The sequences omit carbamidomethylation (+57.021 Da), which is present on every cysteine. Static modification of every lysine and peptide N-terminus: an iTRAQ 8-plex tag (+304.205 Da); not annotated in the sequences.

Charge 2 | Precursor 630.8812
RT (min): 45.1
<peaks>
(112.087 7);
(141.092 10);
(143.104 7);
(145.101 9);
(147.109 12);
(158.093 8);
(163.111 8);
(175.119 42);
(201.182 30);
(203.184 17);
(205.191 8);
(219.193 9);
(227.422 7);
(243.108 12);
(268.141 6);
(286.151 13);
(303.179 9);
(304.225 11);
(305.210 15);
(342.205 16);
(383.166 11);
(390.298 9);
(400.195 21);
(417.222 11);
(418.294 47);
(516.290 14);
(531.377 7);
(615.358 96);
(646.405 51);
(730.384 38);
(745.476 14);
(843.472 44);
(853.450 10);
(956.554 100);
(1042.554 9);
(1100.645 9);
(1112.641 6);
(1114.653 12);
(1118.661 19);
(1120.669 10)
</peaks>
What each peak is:
175.12,y1
303.18,y2
417.22,y3
516.29,y4
615.36,y5
730.38,y6
843.47,y7
418.29,b1
531.38,b2
646.41,b3
745.48,b4
158.09,y1-NH3
286.15,y2-NH3
400.20,y3-NH3
390.30,a1
243.11,NQ internal
112.09,imm(R-NH3)
Interpretation: LLDVVNQR
Conf.: 99%
Other possibilities: n/a
Mods: only the fixed ones
Molecular formula: C48[13C]7H97N16[15N]O16
Error: -2.1 ppm
Explained intensity: 56%

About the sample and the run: Organism of origin: Capra hircus. Sample details: strain: Anhui white goat; material: ovary; itraq mix: prepubertal and pubertal ovaries. Cleavage enzyme: trypsin. Instrument | Q Exactive HF.